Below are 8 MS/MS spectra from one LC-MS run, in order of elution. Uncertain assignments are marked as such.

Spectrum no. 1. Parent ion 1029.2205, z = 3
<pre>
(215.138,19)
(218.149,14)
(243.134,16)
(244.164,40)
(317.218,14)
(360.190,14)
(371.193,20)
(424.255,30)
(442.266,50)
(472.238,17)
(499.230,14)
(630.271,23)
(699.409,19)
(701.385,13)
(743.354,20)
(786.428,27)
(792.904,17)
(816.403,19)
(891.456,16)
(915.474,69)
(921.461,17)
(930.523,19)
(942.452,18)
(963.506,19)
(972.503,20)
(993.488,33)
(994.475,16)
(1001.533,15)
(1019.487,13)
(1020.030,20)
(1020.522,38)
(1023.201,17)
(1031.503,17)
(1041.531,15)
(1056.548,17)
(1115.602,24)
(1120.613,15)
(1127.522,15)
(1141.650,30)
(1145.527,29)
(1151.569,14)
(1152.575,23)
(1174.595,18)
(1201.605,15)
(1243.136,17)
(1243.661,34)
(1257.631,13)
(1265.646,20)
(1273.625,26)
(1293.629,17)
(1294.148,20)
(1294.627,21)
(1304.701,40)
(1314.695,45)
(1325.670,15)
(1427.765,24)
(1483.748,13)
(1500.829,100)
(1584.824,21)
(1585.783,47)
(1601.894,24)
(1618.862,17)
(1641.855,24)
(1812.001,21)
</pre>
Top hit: IEQTKTDVDDKPITPVYILESGSIPTPK isolated at M+1
Posterior probability: 99%
Could also be: none
Molecular formula: C138H226N32O47
Fragment ions: 215.14 (a2), 243.13 (b2), 244.16 (y2), 360.19 (int PVY), 371.19 (b3), 424.26 (y4-H2O), 442.27 (y4), 472.24 (b4), 699.41 (y7), 701.39 (b6), 786.43 (y8), 792.90 (b14 2+), 816.40 (b7), 915.47 (b8), 963.51 (b17-H2O 2+), 972.50 (b17 2+), 1020.03 (b18-H2O 2+), 1020.52 (b18-NH3 2+), 1023.20 (parent-NH3 3+), 1127.52 (b10-H2O), 1141.65 (y11), 1145.53 (b10), 1243.14 (y23 2+), 1265.65 (b23 2+), 1273.63 (b11), 1304.70 (y12), 1483.75 (b13), 1500.83 (y14), 1584.82 (b14), 1601.89 (y15), 1812.00 (y17)

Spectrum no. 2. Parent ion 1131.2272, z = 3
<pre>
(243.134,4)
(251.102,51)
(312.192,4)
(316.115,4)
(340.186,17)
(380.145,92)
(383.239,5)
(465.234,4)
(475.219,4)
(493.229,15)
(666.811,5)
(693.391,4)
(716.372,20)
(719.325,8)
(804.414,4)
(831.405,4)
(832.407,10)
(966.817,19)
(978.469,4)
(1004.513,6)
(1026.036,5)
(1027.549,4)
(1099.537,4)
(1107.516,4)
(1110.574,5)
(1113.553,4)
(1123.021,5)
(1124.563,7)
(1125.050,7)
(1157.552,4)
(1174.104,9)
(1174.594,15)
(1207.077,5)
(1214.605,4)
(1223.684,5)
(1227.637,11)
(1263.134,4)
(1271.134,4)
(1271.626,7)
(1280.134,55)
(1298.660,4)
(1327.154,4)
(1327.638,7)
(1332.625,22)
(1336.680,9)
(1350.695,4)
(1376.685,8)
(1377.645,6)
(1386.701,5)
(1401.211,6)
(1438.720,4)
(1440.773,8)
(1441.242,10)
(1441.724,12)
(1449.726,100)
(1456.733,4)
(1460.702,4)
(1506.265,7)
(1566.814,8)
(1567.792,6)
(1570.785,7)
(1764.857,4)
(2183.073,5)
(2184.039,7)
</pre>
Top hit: SYELPEIPDYERPVLEKPQEFDFGEHVK isolated at M+1
Posterior probability: 99%
Could also be: none
Molecular formula: C156H228N36O49
Fragment ions: 243.13 (int EL), 251.10 (b2), 340.19 (int ELP), 380.15 (b3), 383.24 (y3), 465.23 (a4), 475.22 (b4-H2O), 493.23 (b4), 666.81 (y11 2+), 716.37 (y6), 719.33 (b6), 804.41 (a7), 831.41 (y7), 832.41 (b7), 978.47 (y8), 1004.51 (y25 3+), 1107.52 (y9), 1174.10 (y19 2+), 1207.08 (b20 2+), 1271.13 (y21-H2O 2+), 1271.63 (b21-H2O 2+), 1280.13 (y21 2+), 1332.63 (y11), 1336.68 (y22 2+), 1401.21 (y23 2+), 1449.73 (y24 2+), 1460.70 (y12), 1506.27 (y25 2+), 1570.79 (y26 2+)

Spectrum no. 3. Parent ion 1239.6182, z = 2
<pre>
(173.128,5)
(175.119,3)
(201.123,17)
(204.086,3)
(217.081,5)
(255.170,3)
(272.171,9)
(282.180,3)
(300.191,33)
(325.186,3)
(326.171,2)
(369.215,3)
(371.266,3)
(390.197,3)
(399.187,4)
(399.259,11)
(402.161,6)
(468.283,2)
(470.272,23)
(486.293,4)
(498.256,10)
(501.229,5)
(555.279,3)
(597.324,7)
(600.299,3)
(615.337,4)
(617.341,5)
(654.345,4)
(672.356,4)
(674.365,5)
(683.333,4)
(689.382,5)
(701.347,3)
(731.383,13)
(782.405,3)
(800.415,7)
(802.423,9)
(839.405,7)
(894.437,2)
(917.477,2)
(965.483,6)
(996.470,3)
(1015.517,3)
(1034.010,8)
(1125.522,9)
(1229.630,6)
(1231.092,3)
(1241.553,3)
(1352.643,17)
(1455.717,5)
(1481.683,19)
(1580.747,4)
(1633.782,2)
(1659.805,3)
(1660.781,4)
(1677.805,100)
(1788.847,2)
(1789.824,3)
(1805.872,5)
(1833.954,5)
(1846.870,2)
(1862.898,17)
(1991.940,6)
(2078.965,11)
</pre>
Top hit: SLVVSEGQPVELNC[Carbamidomethyl]YAGGFPTPR isolated at M+1
Posterior probability: 99%
Could also be: none
Molecular formula: C109H169N29O35S; Protein's organism: Nasonia vitripennis
Fragment ions: 173.13 (a2), 175.12 (y1), 201.12 (b2), 217.08 (int SE), 272.17 (y2), 282.18 (b3-H2O), 300.19 (b3), 325.19 (int QPV), 326.17 (int PVE), 371.27 (a4), 399.26 (b4), 402.16 (int SEGQ), 468.28 (b5-H2O), 470.27 (y4), 486.29 (b5), 597.32 (b6-H2O), 615.34 (b6), 617.34 (y5), 654.35 (b7-H2O), 672.36 (b7), 674.37 (y6), 731.38 (y7), 782.41 (b8-H2O), 800.42 (b8), 802.42 (y8), 839.41 (y15 2+), 894.44 (y16-H2O 2+), 965.48 (y9), 996.47 (y18 2+), 1125.52 (y10), 1352.64 (y12), 1481.68 (y13), 1580.75 (y14), 1659.81 (y15-H2O), 1660.78 (y15-NH3), 1677.81 (y15), 1788.85 (y16-NH3), 1805.87 (y16), 1862.90 (y17), 1991.94 (y18), 2078.97 (y19)

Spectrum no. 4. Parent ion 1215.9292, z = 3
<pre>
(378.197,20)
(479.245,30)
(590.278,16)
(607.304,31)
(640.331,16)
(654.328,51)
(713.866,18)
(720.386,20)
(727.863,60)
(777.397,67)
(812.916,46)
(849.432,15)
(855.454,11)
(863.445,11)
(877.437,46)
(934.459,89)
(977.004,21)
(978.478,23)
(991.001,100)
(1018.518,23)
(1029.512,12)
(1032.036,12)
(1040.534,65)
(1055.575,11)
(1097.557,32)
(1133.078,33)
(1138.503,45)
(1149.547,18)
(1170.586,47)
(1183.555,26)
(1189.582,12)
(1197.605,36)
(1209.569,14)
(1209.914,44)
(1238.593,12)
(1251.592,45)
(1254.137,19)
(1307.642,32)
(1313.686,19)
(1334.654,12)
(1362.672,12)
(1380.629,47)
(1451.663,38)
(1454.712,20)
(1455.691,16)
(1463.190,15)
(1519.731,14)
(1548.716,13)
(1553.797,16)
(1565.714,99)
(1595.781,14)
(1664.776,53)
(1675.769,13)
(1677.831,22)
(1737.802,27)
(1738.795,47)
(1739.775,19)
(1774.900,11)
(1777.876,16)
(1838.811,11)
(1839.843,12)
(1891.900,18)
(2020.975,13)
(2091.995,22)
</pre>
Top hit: SLGC[Carbamidomethyl]RPIASLDHFVAENLVNAELC[Carbamidomethyl]EEIQTGSSK isolated at M+1
Posterior probability: 99%
Could also be: none
Molecular formula: C154H250N44O54S2; Protein's organism: Nasonia vitripennis
Fragment ions: 378.20 (y4), 479.25 (y5), 590.28 (y6-NH3), 607.30 (y6), 654.33 (b12 2+), 720.39 (y7), 727.86 (b13 2+), 777.40 (b14 2+), 812.92 (b15 2+), 849.43 (y8), 855.45 (b8), 877.44 (b16 2+), 934.46 (b17 2+), 978.48 (y9), 991.00 (b18 2+), 1032.04 (b19-NH3 2+), 1040.53 (b19 2+), 1055.58 (b10), 1097.56 (b20 2+), 1133.08 (b21 2+), 1138.50 (y10), 1170.59 (b11), 1197.61 (b22 2+), 1209.91 (parent-NH3 3+), 1251.59 (y11), 1254.14 (b23 2+), 1307.64 (b12), 1380.63 (y12), 1451.66 (y13), 1454.71 (b13), 1463.19 (b26 2+), 1519.73 (b27 2+), 1553.80 (b14), 1565.71 (y14), 1664.78 (y15), 1777.88 (y16), 1891.90 (y17), 2020.98 (y18), 2092.00 (y19)

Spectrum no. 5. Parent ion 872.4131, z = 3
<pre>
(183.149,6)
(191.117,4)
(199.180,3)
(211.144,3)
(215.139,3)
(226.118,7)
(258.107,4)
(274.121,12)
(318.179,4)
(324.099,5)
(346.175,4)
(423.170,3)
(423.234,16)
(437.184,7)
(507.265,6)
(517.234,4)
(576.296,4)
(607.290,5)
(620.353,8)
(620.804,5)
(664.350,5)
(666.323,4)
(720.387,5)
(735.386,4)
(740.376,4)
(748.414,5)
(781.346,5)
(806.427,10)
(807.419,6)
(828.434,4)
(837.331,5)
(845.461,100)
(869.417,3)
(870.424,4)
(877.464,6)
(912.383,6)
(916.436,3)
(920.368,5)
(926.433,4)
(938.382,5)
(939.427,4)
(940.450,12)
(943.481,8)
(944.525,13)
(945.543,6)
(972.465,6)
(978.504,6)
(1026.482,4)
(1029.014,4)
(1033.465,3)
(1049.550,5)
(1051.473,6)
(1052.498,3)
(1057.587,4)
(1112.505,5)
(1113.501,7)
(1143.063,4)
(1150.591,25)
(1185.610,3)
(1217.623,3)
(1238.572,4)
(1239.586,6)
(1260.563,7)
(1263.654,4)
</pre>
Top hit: YC[Carbamidomethyl]VGDEITLADC[Carbamidomethyl]C[Carbamidomethyl]LVPQIFNAR isolated at M+1
Posterior probability: 99%
Could also be: none
Molecular formula: C112H176N30O36S3; Protein's organism: Nasonia vitripennis
Fragment ions: 215.14 (int IT), 226.12 (int PQ), 274.12 (int C[Carbamidomethyl]L), 324.10 (b2), 423.17 (b3), 423.23 (y7 2+), 507.27 (y4), 620.35 (y5), 748.41 (y6), 828.43 (y7-NH3), 837.33 (b7), 845.46 (y7), 920.37 (b8-H2O), 938.38 (b8), 944.53 (y8), 1033.47 (b9-H2O), 1051.47 (b9), 1217.62 (y10)

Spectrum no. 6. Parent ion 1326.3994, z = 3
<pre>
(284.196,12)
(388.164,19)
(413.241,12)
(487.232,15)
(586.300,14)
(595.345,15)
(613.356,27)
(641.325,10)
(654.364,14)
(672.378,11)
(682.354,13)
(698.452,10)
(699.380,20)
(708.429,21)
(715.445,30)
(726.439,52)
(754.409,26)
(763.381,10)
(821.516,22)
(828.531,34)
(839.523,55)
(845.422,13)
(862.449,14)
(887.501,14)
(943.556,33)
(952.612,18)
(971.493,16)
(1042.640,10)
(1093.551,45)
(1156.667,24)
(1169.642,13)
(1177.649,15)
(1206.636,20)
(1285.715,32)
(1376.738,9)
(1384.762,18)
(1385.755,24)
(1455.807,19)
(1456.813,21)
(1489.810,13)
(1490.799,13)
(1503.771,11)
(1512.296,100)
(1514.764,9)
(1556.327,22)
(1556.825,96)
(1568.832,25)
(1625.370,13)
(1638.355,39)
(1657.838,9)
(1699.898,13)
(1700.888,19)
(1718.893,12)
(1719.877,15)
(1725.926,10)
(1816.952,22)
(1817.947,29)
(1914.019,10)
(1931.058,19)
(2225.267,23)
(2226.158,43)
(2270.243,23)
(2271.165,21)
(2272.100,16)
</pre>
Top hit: ILGLESLLIPSQSIQLPEVKPDDLAVLPYSSGTTGVPK isolated at M+2
Posterior probability: 90%
Could also be: none
Molecular formula: C181H300N42O57; Protein's organism: Nasonia vitripennis
Fragment ions: 284.20 (b3), 413.24 (int LGLE), 595.35 (b6-H2O), 613.36 (b6), 641.33 (int PSQSIQ), 708.43 (b7-H2O), 726.44 (b7), 821.52 (b8-H2O), 839.52 (b8), 952.61 (b9), 1093.55 (y11), 1206.64 (y12), 1376.74 (y14), 1489.81 (y15), 1503.77 (y29-NH3 2+), 1512.30 (y29 2+), 1568.83 (y30 2+), 1625.37 (y31 2+), 1719.88 (y17)

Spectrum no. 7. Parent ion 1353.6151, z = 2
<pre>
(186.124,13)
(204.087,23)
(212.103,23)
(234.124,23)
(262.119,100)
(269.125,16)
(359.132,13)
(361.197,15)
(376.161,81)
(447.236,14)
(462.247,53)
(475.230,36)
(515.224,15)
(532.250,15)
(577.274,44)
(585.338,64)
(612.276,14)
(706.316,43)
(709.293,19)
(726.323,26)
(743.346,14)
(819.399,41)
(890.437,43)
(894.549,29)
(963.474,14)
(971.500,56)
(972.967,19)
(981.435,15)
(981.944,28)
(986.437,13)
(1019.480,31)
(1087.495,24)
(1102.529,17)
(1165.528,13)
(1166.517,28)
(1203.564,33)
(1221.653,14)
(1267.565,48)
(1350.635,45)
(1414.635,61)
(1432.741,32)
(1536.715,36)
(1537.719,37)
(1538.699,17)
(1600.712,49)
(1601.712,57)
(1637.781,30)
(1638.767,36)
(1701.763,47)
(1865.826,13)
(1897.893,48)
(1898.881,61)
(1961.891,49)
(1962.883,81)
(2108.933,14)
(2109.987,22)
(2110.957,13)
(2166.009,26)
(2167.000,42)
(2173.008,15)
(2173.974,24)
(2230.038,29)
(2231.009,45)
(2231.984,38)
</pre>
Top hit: NFNVGPNPYTWFTM[Oxidation]EALEDTWR isolated at M+2
Posterior probability: 80%
Could also be: NFNVGPN[Deamidated]PYTWFTM[Oxidation]EALEDTWR isolated at M+1 [15%]
Fragment ions for the leading candidate: 212.10 (int PN), 234.12 (a2), 262.12 (b2), 269.13 (int GPN), 359.13 (b3-NH3), 361.20 (y2), 376.16 (b3), 447.24 (a4), 462.25 (y3), 475.23 (b4), 515.22 (b5-NH3), 532.25 (b5), 577.27 (y4), 612.28 (b6-NH3), 706.32 (y5), 726.32 (b7-NH3), 743.35 (b7), 819.40 (y6), 890.44 (y7), 981.44 (y15 2+), 981.94 (y15 2+ isotope), 986.44 (b9-NH3), 1019.48 (y8), 1087.50 (b10-NH3), 1166.52 (y9), 1203.56 (y10-CH4SO), 1267.57 (y10), 1350.64 (y11-CH4SO), 1414.64 (y11), 1536.72 (y12-CH4SO), 1537.72 (y12-CH4SO isotope), 1538.70 (b13), 1600.71 (y12), 1601.71 (y12 isotope), 1701.76 (y13), 1961.89 (y15), 1962.88 (y15 isotope)

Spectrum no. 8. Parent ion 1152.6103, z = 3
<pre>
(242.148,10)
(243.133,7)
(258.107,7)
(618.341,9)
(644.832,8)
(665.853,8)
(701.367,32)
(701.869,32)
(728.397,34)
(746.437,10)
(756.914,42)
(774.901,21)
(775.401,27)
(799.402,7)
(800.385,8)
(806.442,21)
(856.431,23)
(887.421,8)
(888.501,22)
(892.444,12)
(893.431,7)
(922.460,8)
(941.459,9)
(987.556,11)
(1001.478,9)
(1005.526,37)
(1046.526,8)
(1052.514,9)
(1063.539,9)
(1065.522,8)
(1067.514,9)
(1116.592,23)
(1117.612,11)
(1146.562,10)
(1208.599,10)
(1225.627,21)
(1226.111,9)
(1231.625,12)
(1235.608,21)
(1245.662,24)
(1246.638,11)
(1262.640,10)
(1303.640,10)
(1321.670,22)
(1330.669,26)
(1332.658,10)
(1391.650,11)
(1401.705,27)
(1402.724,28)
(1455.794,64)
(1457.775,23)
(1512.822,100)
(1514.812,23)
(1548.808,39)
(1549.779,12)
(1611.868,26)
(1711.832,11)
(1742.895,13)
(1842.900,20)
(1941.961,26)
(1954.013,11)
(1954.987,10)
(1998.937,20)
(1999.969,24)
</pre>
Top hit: ILNGELDHLPEVAFYMVGPIEEVAAKAESLAK isolated at M+2
Posterior probability: 90%
Could also be: none
Molecular formula: C157H249N37O48S; Protein's organism: Nasonia vitripennis
Fragment ions: 242.15 (int VAA), 243.13 (int EL), 618.34 (y6), 665.85 (b12 2+), 701.37 (b13 2+), 701.87 (b13 2+ isotope), 728.40 (y14 2+), 746.44 (y7), 756.91 (y15 2+), 774.90 (b14 2+), 775.40 (b14 2+ isotope), 806.44 (y16 2+), 856.43 (b15 2+), 888.50 (y9), 892.44 (b8), 1005.53 (b9), 1231.63 (b11), 1245.66 (y12), 1330.67 (b12), 1401.71 (b13), 1455.79 (y14), 1512.82 (y15), 1548.81 (b14), 1611.87 (y16), 1711.83 (b15), 1742.90 (y17), 1842.90 (b16), 1941.96 (b17)

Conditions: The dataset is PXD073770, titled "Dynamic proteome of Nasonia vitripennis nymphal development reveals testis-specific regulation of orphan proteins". The material is from Nasonia vitripennis. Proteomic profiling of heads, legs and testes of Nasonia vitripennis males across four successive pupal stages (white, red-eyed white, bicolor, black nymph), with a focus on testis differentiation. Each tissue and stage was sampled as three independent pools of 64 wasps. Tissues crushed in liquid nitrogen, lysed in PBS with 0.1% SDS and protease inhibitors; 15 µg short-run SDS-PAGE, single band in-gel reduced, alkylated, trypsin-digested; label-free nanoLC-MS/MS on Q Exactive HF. Enzyme: trypsin. Note that the instrument was Q Exactive HF.